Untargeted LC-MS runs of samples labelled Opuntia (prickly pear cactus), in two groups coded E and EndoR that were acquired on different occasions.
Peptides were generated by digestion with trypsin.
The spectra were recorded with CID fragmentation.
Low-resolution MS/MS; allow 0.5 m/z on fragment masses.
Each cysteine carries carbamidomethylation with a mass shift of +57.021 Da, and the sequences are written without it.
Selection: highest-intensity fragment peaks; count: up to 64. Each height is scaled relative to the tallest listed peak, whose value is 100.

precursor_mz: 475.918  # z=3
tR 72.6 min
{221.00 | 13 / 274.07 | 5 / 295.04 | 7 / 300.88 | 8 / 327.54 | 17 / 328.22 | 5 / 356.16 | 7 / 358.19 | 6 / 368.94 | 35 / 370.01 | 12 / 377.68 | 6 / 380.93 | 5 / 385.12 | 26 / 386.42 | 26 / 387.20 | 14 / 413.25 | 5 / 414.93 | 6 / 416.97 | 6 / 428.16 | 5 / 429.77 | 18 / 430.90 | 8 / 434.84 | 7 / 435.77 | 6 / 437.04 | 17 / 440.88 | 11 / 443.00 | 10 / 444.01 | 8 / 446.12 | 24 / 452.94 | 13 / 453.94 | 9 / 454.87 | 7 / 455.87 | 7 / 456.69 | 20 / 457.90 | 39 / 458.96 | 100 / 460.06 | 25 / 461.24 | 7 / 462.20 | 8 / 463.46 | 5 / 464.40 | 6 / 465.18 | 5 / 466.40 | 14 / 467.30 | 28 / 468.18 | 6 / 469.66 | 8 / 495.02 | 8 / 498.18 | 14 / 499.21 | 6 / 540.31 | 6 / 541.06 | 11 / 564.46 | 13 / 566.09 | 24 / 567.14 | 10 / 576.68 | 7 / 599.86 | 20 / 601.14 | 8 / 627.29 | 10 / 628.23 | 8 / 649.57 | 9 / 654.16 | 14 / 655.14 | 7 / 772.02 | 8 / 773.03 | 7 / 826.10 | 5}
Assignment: NLAELIGDYYVR
Posterior probability: 0.99
Lower-ranked matches: nothing close
Modified residues: none; Chemical formula: C65H100N16O20; Intensity explained: 21%; Bond coverage: 9 of 11; Neutral mass: 1424.732 Da
Assigned peaks:
{221.00 | 13 <?> / 274.07 | 5 <y_2> / 295.04 | 7 <?> / 300.88 | 8 <?> / 327.54 | 17 <b_6(2+)> / 328.22 | 5 <?> / 356.16 | 7 <b_7(2+)> / 358.19 | 6 <?> / 368.94 | 35 <?> / 370.01 | 12 <?> / 377.68 | 6 <?> / 380.93 | 5 <?> / 385.12 | 26 <?> / 386.42 | 26 <y_6(2+)> / 387.20 | 14 <?> / 413.25 | 5 <?> / 414.93 | 6 <?> / 416.97 | 6 <?> / 428.16 | 5 <b_4> / 429.77 | 18 <?> / 430.90 | 8 <?> / 434.84 | 7 <?> / 435.77 | 6 <?> / 437.04 | 17 <y_3> / 440.88 | 11 <?> / 443.00 | 10 <y_7(2+)> / 444.01 | 8 <?> / 446.12 | 24 <?> / 452.94 | 13 <?> / 453.94 | 9 <?> / 454.87 | 7 <?> / 455.87 | 7 <?> / 456.69 | 20 <?> / 457.90 | 39 <?> / 458.96 | 100 <?> / 460.06 | 25 <?> / 461.24 | 7 <?> / 462.20 | 8 <?> / 463.46 | 5 <?> / 464.40 | 6 <?> / 465.18 | 5 <?> / 466.40 | 14 <?> / 467.30 | 28 <?> / 468.18 | 6 <?> / 469.66 | 8 <?> / 495.02 | 8 <b_9(2+)> / 498.18 | 14 <?> / 499.21 | 6 <?> / 540.31 | 6 <?> / 541.06 | 11 <b_5> / 564.46 | 13 <y_9(2+)> / 566.09 | 24 <?> / 567.14 | 10 <?> / 576.68 | 7 <b_10(2+)> / 599.86 | 20 <y_10(2+)> / 601.14 | 8 <?> / 627.29 | 10 <?> / 628.23 | 8 <?> / 649.57 | 9 <?> / 654.16 | 14 <b_6> / 655.14 | 7 <b_6 isotope> / 772.02 | 8 <?> / 773.03 | 7 <?> / 826.10 | 5 <b_8>}